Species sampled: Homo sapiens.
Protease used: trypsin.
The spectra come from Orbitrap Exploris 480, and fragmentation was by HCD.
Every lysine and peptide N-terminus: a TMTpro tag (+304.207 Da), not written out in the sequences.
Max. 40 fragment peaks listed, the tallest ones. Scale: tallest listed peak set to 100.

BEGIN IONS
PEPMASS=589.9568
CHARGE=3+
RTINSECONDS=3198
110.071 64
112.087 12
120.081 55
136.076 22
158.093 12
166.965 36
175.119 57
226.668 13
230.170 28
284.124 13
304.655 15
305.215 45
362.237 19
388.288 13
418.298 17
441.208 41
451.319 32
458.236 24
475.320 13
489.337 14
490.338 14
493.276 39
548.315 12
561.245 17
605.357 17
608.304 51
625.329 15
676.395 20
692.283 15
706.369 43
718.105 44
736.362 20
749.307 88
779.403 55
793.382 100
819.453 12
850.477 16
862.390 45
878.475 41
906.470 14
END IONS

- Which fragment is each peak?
  175.119 [y1+ +R]; 458.236 [y4+ +PGE]; 561.245 [y5+ +C]; 692.283 [y6+ +M]; 749.307 [y7+ +G]; 862.390 [y8+ +L]; 362.237 [b1+ +G]; 493.276 [b2+ +M]; 608.304 [b3+ +D]; 736.362 [b4+ +Q]; 793.382 [b5+ +G]; 906.470 [b6+ +L]; 158.093 [y1-NH3+]; 441.208 [y4-NH3+]; 878.475 [a6+]; 284.124 [int(PGE)]; 112.087 [R-NH3 immonium]; 305.215 [cleaved tag]

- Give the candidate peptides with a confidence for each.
    GMDQGLLGMCPGER (99%)

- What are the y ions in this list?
  y1, y4, y5, y6, y7 and y8.

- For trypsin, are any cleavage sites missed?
  It has none.

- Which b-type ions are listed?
  b1, b2, b3, b4, b5 and b6.